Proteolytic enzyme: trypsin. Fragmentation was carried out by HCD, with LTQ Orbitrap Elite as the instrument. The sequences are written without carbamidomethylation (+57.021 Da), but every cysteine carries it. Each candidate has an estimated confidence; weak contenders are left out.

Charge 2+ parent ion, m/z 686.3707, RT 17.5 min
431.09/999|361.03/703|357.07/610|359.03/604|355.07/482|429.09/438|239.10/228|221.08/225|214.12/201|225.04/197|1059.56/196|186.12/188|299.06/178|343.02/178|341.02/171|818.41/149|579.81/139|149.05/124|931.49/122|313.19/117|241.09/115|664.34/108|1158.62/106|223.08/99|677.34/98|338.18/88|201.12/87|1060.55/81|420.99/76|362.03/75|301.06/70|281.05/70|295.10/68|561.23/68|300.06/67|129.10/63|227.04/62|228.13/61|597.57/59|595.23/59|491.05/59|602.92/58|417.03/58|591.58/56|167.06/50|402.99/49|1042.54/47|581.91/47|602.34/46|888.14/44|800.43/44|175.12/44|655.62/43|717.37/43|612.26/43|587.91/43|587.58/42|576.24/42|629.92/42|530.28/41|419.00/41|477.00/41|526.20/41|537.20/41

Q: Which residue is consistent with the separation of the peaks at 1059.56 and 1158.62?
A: Difference 99.06, in line with valine (V) (residue mass 99.07).

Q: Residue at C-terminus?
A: R = arginine.

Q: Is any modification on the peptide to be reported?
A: No modification to report.

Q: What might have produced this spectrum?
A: NVVQLTDNQGKR
Confidence: 0.99
Alternatives: none

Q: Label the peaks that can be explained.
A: 175.12 y(1) | 602.34 y(5) | 717.37 y(6) | 818.41 y(7) | 931.49 y(8) | 1059.56 y(9) | 530.28 y(9)^2 | 1158.62 y(10) | 579.81 y(10)^2 | 214.12 b(2) | 313.19 b(3) | 1042.54 y(9)-NH3 | 186.12 a(2)

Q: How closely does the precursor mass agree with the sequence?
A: The deviation from the calculated m/z of 686.3706 is +0.2 ppm.

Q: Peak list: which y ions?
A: y1, y5, y6, y7, y8, y9 and y10.

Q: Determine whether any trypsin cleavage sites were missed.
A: 1 altogether: after K11.